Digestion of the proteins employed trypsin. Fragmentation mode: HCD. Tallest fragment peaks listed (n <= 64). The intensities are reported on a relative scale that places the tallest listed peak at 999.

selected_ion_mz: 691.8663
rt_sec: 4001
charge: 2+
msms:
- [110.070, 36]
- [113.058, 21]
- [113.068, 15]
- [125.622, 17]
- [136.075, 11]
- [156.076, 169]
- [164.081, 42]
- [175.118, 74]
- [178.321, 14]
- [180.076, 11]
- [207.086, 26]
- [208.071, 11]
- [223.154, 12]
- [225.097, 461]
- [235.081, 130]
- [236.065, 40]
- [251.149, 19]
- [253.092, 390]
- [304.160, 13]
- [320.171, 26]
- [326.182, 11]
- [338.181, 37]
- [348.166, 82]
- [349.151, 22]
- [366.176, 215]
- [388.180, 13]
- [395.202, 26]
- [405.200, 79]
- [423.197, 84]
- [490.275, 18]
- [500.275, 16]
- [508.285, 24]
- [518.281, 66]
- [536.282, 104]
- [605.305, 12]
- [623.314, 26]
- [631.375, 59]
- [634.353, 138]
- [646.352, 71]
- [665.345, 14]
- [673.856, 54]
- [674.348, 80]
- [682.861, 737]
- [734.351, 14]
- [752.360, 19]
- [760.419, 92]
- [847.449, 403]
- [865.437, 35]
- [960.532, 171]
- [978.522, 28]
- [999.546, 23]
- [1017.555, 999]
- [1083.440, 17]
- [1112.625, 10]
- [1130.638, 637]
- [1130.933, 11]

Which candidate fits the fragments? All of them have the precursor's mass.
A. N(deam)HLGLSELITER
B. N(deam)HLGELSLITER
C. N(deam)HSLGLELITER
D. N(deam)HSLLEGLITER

(A)
Totals of matched b and y ions: 17 for A, 13 for B, 11 for C and 10 for D.

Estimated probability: 99%
Ions assigned: 175.118 is y1 | 304.160 is y2 | 631.375 is y5 | 760.419 is y6 | 847.449 is y7 | 960.532 is y8 | 1017.555 is y9 | 1130.638 is y10 | 634.353 is y11^2 | 253.092 is b2 | 366.176 is b3 | 423.197 is b4 | 536.282 is b5 | 623.314 is b6 | 752.360 is b7 | 865.437 is b8 | 978.522 is b9 | 388.180 is y3-NH3 | 999.546 is y9-H2O | 1112.625 is y10-H2O | 235.081 is b2-H2O | 236.065 is b2-NH3 | 348.166 is b3-H2O | 349.151 is b3-NH3 | 605.305 is b6-H2O | 734.351 is b7-H2O | 225.097 is a2 | 338.181 is a3 | 395.202 is a4 | 508.285 is a5 | 682.861 is prec-H2O^2 | 223.154 is int(HL-CO) | 251.149 is int(HL) | 110.070 is imm H